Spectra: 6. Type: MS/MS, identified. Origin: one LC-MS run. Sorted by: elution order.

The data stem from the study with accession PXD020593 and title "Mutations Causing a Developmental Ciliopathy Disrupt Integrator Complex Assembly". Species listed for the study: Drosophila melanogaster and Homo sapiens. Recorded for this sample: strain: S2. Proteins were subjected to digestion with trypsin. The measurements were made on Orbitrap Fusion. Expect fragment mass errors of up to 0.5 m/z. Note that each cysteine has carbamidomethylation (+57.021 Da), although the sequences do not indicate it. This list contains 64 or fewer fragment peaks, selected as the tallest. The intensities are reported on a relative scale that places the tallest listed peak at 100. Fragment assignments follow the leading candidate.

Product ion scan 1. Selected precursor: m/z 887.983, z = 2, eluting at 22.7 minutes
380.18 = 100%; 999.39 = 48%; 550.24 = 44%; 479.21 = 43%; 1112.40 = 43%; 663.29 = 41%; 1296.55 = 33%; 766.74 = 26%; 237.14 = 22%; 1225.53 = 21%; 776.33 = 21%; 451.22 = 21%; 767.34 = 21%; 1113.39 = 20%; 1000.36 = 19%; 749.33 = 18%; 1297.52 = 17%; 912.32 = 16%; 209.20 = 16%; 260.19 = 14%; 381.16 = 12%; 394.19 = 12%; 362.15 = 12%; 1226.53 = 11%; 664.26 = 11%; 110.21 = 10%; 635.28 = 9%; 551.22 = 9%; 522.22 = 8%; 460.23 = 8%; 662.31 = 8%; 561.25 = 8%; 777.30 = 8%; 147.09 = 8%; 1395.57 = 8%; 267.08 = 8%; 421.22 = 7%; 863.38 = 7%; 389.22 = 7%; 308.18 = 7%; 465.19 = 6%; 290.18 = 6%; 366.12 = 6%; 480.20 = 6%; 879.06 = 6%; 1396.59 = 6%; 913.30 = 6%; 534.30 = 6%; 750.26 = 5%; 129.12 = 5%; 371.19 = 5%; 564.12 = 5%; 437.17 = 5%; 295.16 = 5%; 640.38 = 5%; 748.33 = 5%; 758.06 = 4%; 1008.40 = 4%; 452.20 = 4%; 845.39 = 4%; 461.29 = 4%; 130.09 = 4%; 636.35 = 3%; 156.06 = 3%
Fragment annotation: b3 at 380.18, y9 at 999.39, b5 at 550.24, b4 at 479.21, y10 at 1112.40, b6 at 663.29, y12 at 1296.55, y14++ at 766.74, y11 at 1225.53, b7 at 776.33, a4 at 451.22, y10 13C at 1113.39, y9 13C at 1000.36, y7 at 749.33, y12 13C at 1297.52, y8 at 912.32, y2 at 260.19, b3 13C at 381.16, b3-H2O at 362.15, y11 13C at 1226.53, b6 13C at 664.26, a6 at 635.28, b5 13C at 551.22, a5 at 522.22, y4 at 460.23, y6 at 662.31, y5 at 561.25, b7 13C at 777.30, y1 at 147.09, y13 at 1395.57, b8 at 863.38, y3 at 389.22, b4 13C at 480.20, p-H2O++ at 879.06, y13 13C at 1396.59, y8 13C at 913.30, y7 13C at 750.26, y1-H2O at 129.12, y3-H2O at 371.19, a7 at 748.33, b9-H2O at 1008.40, b8-H2O at 845.39
Peptide: LEHVALLSYSTTAELK
Estimated confidence: 99%

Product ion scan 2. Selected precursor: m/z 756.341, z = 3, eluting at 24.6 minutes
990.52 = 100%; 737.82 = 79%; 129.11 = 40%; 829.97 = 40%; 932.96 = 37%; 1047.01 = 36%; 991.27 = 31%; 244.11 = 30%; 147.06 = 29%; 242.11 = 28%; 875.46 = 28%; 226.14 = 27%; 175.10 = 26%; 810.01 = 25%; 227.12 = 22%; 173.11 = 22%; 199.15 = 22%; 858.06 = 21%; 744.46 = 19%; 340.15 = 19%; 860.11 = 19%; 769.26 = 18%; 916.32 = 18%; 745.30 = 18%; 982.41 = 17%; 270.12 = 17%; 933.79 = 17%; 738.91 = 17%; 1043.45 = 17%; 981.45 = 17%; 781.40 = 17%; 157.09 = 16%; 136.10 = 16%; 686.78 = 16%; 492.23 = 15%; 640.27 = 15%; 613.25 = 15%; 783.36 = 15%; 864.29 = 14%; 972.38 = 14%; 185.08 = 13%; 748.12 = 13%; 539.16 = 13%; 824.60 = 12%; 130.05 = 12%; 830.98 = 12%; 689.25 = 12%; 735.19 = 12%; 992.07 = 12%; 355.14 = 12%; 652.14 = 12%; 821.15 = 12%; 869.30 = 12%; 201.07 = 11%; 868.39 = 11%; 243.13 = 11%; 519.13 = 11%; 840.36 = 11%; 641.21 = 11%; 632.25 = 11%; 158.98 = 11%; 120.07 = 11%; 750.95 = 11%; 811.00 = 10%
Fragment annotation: y17++ at 990.52, y1-H2O at 129.11, y16++ at 932.96, y18++ at 1047.01, y2 at 244.11, y1 at 147.06, y15++ at 875.46, y2-H2O at 226.14, b2 at 175.10, y14++ at 810.01, y13++ at 744.46, b3-H2O or y5++ at 270.12, b2-H2O at 157.09, y12++ at 686.78, y6 at 640.27, y5 at 539.16, y8 at 840.36, imm(F) at 120.07
Peptide: SSIDDMMDRFNDSITHSAPK
Estimated confidence: 99%

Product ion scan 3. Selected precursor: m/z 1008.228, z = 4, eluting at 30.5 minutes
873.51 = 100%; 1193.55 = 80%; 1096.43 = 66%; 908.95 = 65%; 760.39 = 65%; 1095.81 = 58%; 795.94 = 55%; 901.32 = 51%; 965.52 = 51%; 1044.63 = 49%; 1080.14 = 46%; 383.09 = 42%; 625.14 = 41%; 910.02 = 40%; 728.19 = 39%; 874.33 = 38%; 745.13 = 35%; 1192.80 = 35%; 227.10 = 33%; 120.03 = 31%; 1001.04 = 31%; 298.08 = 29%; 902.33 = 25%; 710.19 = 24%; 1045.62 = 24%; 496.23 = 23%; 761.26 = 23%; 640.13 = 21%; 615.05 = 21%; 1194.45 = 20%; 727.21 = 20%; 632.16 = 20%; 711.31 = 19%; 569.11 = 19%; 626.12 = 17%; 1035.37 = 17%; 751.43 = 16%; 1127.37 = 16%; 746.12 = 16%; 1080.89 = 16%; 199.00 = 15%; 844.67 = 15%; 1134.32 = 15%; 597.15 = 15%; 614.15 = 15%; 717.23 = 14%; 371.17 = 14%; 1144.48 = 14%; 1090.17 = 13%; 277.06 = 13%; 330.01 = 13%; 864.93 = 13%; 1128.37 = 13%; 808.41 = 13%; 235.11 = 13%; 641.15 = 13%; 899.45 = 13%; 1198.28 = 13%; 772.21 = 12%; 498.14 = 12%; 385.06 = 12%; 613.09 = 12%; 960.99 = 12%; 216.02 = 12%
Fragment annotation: y15++ at 873.51, y22++ at 1193.55, y16++ at 908.95, y13++ at 760.39, y30+++ at 1095.81, y22+++ at 795.94, y17++ at 965.52, y19++ at 1044.63, y20++ at 1080.14, b7 at 745.13, imm(F) at 120.03, y18++ at 1001.04, b6 at 632.16, y9 at 1035.37, b11 at 1127.37, b7 13C at 746.12, b2-NH3 at 199.00, b6-H2O at 614.15, y3 at 371.17, y21++ at 1144.48, b11 13C at 1128.37, b9 at 899.45, b2 at 216.02
Peptide: TNSDDVLPGIDLEFEPEASALAPEPHSYETAYVTSHK
Estimated confidence: 90%

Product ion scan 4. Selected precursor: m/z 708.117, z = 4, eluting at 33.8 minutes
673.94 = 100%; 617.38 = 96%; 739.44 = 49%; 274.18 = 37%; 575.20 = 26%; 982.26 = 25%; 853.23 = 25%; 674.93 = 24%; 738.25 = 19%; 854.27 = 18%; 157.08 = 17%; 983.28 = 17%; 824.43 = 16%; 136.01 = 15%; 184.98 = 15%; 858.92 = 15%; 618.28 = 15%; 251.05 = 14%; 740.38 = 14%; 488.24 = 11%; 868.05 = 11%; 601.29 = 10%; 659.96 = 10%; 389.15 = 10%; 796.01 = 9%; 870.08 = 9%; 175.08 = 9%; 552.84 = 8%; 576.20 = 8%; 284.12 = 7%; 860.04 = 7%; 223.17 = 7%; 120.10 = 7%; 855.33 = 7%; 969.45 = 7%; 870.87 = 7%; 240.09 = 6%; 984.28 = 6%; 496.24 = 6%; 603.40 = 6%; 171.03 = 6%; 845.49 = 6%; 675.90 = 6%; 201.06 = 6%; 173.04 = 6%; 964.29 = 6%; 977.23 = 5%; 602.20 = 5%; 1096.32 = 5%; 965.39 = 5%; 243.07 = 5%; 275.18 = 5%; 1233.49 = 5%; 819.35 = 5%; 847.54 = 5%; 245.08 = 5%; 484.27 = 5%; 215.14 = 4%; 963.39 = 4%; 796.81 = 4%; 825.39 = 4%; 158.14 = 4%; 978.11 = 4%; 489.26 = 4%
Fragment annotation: b11++ at 673.94, b10++ at 617.38, b12++ at 739.44, y2 at 274.18, y5 at 575.20, y8 at 982.26, y7 at 853.23, y6 at 738.25, y7 13C at 854.27, y1-H2O at 157.08, y8 13C at 983.28, b14++ at 824.43, imm(Y) at 136.01, b15-H2O++ at 858.92, b2 at 251.05, y4 at 488.24, b15++ at 868.05, b5-H2O at 601.29, b17+++ at 659.96, y3 at 389.15, b13++ at 796.01, y1 at 175.08, b9++ at 552.84, y5 13C at 576.20, b8++ at 496.24, y8-H2O at 964.29, b10 at 1233.49, y4 13C at 489.26
Peptide: HIVLREDQLEIMLGSLEDYSVDVR
Estimated confidence: 99%

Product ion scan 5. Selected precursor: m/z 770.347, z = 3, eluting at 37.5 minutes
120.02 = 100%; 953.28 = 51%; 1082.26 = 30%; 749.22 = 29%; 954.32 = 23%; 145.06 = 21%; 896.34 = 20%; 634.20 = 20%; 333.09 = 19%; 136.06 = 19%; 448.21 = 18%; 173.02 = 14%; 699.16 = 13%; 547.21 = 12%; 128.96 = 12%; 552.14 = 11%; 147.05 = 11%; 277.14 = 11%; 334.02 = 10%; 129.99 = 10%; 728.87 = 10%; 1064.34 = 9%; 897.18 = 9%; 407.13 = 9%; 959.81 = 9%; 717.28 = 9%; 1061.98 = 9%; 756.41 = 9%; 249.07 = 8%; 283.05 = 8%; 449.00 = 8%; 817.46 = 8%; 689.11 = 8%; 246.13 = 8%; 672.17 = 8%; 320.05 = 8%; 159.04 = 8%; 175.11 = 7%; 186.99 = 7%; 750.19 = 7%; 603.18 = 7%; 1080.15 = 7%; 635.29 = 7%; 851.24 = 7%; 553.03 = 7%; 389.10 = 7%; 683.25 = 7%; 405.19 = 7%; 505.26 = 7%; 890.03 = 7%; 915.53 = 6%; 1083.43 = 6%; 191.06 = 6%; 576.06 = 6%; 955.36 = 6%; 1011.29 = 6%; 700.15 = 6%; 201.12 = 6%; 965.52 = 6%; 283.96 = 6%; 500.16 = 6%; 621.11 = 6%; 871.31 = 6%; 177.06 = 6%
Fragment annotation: imm(F) at 120.02, y9 at 953.28, b19++ or y10 at 1082.26, y7 at 749.22, y9 13C at 954.32, a2 at 145.06, y8 at 896.34, y6 at 634.20, y3 at 333.09, imm(Y) at 136.06, y4 at 448.21, b2 at 173.02, y5 at 547.21, y1-H2O at 128.96, b5-H2O at 552.14, y1 at 147.05, y8 13C at 897.18, b4 at 407.13, b6 at 717.28, y2 at 246.13, b3 at 320.05, y7 13C at 750.19, y6 13C at 635.29, b4-H2O at 389.10
Peptide: TAFSYFYEAFEGFDSVDSVK
Estimated confidence: 99%

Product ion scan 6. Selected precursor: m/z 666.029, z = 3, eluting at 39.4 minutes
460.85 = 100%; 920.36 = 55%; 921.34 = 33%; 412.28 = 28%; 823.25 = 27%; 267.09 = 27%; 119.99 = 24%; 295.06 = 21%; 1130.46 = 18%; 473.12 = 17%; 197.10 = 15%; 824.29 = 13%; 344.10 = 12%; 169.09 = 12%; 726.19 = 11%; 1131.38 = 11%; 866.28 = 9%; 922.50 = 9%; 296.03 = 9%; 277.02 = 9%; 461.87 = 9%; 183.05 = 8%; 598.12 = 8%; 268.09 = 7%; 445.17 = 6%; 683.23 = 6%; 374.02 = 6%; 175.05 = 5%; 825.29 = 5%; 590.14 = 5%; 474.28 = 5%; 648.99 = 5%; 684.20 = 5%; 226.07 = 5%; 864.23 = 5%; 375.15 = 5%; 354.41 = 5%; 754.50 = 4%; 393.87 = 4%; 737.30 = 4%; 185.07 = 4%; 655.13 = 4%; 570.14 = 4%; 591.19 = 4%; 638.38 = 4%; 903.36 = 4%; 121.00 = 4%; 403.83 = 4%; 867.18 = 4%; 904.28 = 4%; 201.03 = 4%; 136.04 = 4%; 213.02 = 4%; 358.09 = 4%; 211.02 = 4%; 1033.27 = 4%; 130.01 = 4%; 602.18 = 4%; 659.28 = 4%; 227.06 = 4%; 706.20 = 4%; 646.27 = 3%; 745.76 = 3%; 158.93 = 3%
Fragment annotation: y7++ at 460.85, y7 at 920.36, y7 13C at 921.34, y6++ at 412.28, y6 at 823.25, a2 at 267.09, imm(F) at 119.99, b2 at 295.06, y9 at 1130.46, b4-H2O or b8-H2O++ at 473.12, y6 13C at 824.29, y5 at 726.19, y9 13C at 1131.38, b7 at 866.28, b2-H2O at 277.02, y4 at 598.12, y1 at 175.05, b5 at 590.14, b6 at 737.30, y7-NH3 at 903.36, b7 13C at 867.18, imm(Y) at 136.04
Peptide: FFVPVFEPLPPQYFLR
Estimated confidence: 95%